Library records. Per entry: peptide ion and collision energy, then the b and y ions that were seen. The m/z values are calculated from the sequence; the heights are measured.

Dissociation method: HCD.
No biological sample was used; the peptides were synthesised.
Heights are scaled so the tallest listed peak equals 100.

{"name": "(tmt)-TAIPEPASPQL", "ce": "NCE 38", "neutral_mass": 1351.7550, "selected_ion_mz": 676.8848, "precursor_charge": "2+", "masses": [132.102, 260.160, 331.218, 357.213, 402.255, 444.245, 515.339, 612.335, 612.392, 741.434, 838.487, 909.524, 996.556], "heights": [1, 9, 7, 49, 46, 5, 100, 2, 1, 44, 2, 10, 10], "label": ["y1", "y2", "b1", "y3", "b2", "y4", "b3", "y6", "b4", "b5", "b6", "b7", "b8"]}

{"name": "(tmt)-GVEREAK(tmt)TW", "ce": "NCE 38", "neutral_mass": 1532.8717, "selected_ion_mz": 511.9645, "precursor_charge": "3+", "masses": [205.097, 287.192, 306.145, 336.206, 386.260, 400.727, 436.245, 510.295, 515.303, 614.874, 624.351, 663.403, 734.440, 863.482, 871.484], "heights": [48, 26, 74, 61, 97, 29, 10, 77, 100, 10, 19, 48, 48, 35, 16], "label": ["y1", "b1", "y2", "b4^2", "b2", "b5^2", "b6^2", "y6^2", "b3", "b7^2", "y8^2", "y3", "y4", "y5", "b6"]}

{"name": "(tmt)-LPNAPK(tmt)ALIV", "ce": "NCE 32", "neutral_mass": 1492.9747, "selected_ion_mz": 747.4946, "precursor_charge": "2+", "masses": [231.170, 343.254, 344.254, 440.307, 540.352, 554.350, 575.871, 576.371, 625.387, 632.413, 688.955, 772.549, 869.602, 940.639, 1054.682, 1150.735, 1151.735], "heights": [3, 100, 8, 2, 8, 4, 19, 20, 11, 50, 52, 1, 20, 5, 2, 2, 60], "label": ["y2", "b1", "y3", "b2", "b6^2", "b3", "b7^2", "y9^2", "b4", "b8^2", "b9^2", "y5", "y6", "y7", "y8", "b7", "y9"]}

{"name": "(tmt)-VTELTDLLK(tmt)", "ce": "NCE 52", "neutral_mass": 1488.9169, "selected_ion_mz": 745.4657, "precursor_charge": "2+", "masses": [329.239, 376.276, 430.286, 489.360, 559.329, 602.444, 672.413, 717.471, 773.461, 818.518, 888.488, 1001.572], "heights": [100, 61, 56, 21, 79, 13, 16, 3, 5, 2, 33, 1], "label": ["b1", "y1", "b2", "y2", "b3", "y3", "b4", "y4", "b5", "y5", "b6", "b7"]}

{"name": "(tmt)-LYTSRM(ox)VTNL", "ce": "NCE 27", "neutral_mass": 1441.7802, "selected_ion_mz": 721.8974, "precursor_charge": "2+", "masses": [246.145, 343.254, 347.193, 425.753, 499.271, 506.318, 548.805, 599.329, 607.365, 656.350, 694.397, 836.429, 937.477, 1100.541, 1197.650], "heights": [28, 100, 17, 20, 17, 26, 20, 39, 19, 98, 22, 9, 19, 43, 7], "label": ["y2", "b1", "y3", "b5^2", "b6^2", "b2", "b7^2", "b8^2", "b3", "b9^2", "b4", "y7", "y8", "y9", "b8"]}

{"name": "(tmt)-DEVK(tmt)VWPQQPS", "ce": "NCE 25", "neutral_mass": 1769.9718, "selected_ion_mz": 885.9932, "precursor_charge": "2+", "masses": [203.103, 331.161, 345.197, 474.240, 515.321, 556.273, 573.308, 608.361, 656.887, 720.916, 742.352, 784.945, 833.472, 930.566, 1029.635, 1198.678, 1215.714, 1440.825], "heights": [6, 2, 3, 1, 2, 21, 1, 13, 2, 12, 6, 100, 6, 2, 6, 1, 16, 2], "label": ["y2", "y3", "b1", "b2", "b5^2", "y5", "b3", "b6^2", "b7^2", "b8^2", "y6", "b9^2", "b10^2", "b4", "b5", "y8", "b6", "b8"]}

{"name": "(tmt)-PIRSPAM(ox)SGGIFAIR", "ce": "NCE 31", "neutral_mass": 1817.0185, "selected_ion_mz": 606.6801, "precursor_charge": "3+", "masses": [175.119, 288.203, 298.708, 342.224, 359.240, 426.269, 440.307, 499.786, 506.309, 543.302, 600.324, 619.393, 656.866, 676.414, 730.400, 733.436, 765.919, 820.468, 822.461, 967.503, 1135.593], "heights": [100, 6, 18, 35, 12, 12, 6, 12, 24, 6, 24, 6, 47, 18, 59, 47, 88, 53, 41, 12, 6], "label": ["y1", "y2", "b3^2", "b4^2", "y3", "b6^2", "b2", "b7^2", "y4", "b8^2", "b10^2", "y5", "b11^2", "y6", "b12^2", "y7", "b13^2", "y8", "b14^2", "y9", "y11"]}

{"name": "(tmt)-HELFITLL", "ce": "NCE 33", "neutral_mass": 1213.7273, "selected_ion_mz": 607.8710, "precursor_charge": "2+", "masses": [132.102, 245.186, 346.234, 367.229, 378.716, 435.258, 485.782, 496.272, 542.324, 609.356, 756.424, 869.508, 970.556], "heights": [4, 33, 7, 7, 83, 28, 61, 20, 13, 72, 100, 43, 30], "label": ["y1", "y2", "y3", "b1", "b4^2", "b5^2", "b6^2", "b2", "b7^2", "b3", "b4", "b5", "b6"]}

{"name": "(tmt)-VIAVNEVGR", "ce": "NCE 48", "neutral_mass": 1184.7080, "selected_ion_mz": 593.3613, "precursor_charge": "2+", "masses": [175.119, 232.140, 329.239, 331.209, 442.323, 460.251, 513.360, 574.294, 612.428, 673.363, 726.471, 744.400, 855.514, 857.484], "heights": [77, 24, 100, 52, 61, 9, 93, 8, 35, 5, 23, 10, 8, 13], "label": ["y1", "y2", "b1", "y3", "b2", "y4", "b3", "y5", "b4", "y6", "b5", "y7", "b6", "y8"]}

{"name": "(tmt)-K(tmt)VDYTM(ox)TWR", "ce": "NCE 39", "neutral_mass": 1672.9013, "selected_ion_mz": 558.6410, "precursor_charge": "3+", "masses": [175.119, 294.218, 343.752, 361.198, 401.265, 462.246, 482.797, 533.321, 587.428, 606.839, 657.362, 750.402, 801.523, 873.392], "heights": [39, 14, 6, 12, 100, 4, 10, 20, 1, 5, 2, 1, 1, 2], "label": ["y1", "b1^2", "b2^2", "y2", "b3^2", "y3", "b4^2", "b5^2", "b1", "b6^2", "b7^2", "b8^2", "b3", "y6"]}

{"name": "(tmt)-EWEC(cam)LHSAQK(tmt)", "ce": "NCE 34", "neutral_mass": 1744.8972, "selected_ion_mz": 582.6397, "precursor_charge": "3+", "masses": [359.213, 376.276, 400.235, 504.334, 536.792, 542.758, 545.292, 575.371, 586.274, 621.792, 662.403, 674.335, 685.822, 694.353, 799.462, 834.365, 947.449], "heights": [5, 33, 27, 35, 5, 33, 9, 53, 27, 5, 100, 25, 5, 5, 24, 44, 53], "label": ["b1", "y1", "y5^2", "y2", "y7^2", "b6^2", "b2", "y3", "b7^2", "b8^2", "y4", "b3", "b9^2", "y9^2", "y5", "b4", "b5"]}